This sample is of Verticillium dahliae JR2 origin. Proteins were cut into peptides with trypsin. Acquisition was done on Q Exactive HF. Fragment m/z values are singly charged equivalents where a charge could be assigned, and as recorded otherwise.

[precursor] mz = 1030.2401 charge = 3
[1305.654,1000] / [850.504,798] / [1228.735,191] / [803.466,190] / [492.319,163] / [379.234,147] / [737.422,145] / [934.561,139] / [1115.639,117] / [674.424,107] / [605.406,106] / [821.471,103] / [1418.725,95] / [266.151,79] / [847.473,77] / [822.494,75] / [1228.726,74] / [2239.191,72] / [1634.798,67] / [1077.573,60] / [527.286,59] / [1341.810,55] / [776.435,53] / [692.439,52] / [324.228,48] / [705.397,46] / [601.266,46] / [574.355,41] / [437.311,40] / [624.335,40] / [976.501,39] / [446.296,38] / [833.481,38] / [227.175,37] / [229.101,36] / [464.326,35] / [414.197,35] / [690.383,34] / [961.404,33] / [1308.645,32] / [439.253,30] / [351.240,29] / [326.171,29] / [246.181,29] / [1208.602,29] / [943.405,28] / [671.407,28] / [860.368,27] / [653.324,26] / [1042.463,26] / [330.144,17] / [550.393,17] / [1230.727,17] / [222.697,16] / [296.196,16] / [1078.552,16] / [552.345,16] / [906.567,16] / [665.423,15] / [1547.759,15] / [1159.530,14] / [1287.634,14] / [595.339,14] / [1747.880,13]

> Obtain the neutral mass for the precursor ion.
Evaluating 3 × (m/z − 1.00728) gives 3087.698 Da.

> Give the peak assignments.
246.18 is y2 +VK | 446.30 is y4 +TV | 574.36 is y5 +Q | 705.40 is y6 +M | 776.44 is y7 +A | 847.47 is y8 +A | 976.50 is y9 +E | 1077.57 is y10 +T | 1208.60 is y11 +M | 1305.65 is y12 +P | 653.32 is y12 2+ | 1418.73 is y13 +L | 1547.76 is y14 +E | 1634.80 is y15 +S | 1747.88 is y16 +I | 2239.19 is y21 | 227.18 is b2 +IL | 527.29 is b5 +GQD | 624.34 is b6 +P | 737.42 is b7 +L | 850.50 is b8 +I | 1115.64 is b11 +PPA | 1228.73 is b12 +L | 1341.81 is b13 +L | 1287.63 is y12-H2O | 833.48 is b8-NH3 | 229.10 is internal PM | 266.15 is internal PPA | 324.23 is internal PLI | 326.17 is internal DPL | 379.23 is internal IPPA | 414.20 is internal LGQD | 439.25 is internal DPLI | 492.32 is internal PPALL | 601.27 is internal PMTEAA | 605.41 is internal PPALLI

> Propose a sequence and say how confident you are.
ILGQDPLIPPALLISELPMTEAAMQTVVK
Certainty: 99%